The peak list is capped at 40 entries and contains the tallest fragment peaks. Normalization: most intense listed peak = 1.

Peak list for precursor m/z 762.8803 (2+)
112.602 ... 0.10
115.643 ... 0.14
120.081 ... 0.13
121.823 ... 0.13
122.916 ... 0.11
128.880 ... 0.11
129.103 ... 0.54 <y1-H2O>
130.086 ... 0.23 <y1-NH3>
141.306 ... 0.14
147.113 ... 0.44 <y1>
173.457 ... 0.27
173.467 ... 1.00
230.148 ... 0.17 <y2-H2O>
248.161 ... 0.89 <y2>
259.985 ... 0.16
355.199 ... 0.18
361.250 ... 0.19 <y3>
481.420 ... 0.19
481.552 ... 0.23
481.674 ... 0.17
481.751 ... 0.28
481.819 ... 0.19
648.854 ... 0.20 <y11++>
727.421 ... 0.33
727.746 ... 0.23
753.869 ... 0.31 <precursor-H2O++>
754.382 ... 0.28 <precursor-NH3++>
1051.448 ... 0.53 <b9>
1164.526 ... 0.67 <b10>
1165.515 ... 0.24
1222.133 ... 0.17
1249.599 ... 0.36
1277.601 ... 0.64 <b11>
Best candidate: [Formyl]-AEGTTYRDELLTK
ID confidence: toss-up

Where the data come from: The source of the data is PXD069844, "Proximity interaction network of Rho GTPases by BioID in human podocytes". Source species: Homo sapiens. The peptides result from digestion with trypsin. MS/MS acquired on Orbitrap Fusion.